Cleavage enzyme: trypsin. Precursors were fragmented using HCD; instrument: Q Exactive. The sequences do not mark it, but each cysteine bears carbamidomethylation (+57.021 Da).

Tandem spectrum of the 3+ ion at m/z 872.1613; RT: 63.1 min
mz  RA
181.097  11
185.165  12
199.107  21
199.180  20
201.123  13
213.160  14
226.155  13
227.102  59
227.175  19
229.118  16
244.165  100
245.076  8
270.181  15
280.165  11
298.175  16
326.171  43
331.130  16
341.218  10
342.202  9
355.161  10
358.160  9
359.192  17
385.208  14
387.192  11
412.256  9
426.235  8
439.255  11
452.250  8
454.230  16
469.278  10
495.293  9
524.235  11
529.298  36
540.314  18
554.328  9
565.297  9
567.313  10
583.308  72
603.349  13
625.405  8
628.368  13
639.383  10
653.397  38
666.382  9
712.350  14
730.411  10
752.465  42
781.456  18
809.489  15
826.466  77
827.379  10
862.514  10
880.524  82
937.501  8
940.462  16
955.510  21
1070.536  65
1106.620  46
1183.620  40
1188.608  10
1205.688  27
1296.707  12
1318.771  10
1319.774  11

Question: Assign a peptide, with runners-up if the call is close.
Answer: VGLAQALVGAPEVLILDEPTVGLDPK - 0.99

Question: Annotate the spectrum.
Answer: [(181.097, "int PT-H2O"), (185.165, "int LV-CO"), (199.107, "int PT"), (199.180, "int LI-CO"), (201.123, "int TV"), (213.160, "int LV"), (226.155, "y2-H2O"), (227.102, "int PE"), (227.175, "int LI"), (229.118, "int EV"), (244.165, "y2"), (245.076, "int DE"), (270.181, "b3"), (280.165, "int PTV-H2O"), (298.175, "int PTV"), (326.171, "int PEV"), (341.218, "b4"), (342.202, "int EVL"), (355.161, "int GAPE"), (358.160, "int LDE"), (359.192, "y3"), (385.208, "int VGLD"), (412.256, "int QALV"), (439.255, "int PEVL"), (452.250, "b5-NH3"), (469.278, "b5"), (529.298, "y5"), (540.314, "b6"), (583.308, "y11-H2O 2+"), (625.405, "a7"), (628.368, "y6"), (653.397, "b7"), (752.465, "b8"), (809.489, "b9"), (826.466, "y8"), (862.514, "b10-H2O"), (880.524, "b10"), (937.501, "y9-H2O"), (955.510, "y9"), (1070.536, "y10"), (1106.620, "b12"), (1183.620, "y11"), (1205.688, "b13"), (1296.707, "y12"), (1318.771, "b14"), (1319.774, "b14 isotope")]

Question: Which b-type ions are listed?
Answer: b3, b4, b5, b6, b7, b8, b9, b10, b12, b13 and b14.

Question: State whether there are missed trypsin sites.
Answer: Zero.

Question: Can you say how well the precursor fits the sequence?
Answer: The mass error is -0.3 ppm, as the calculated m/z is 872.1616.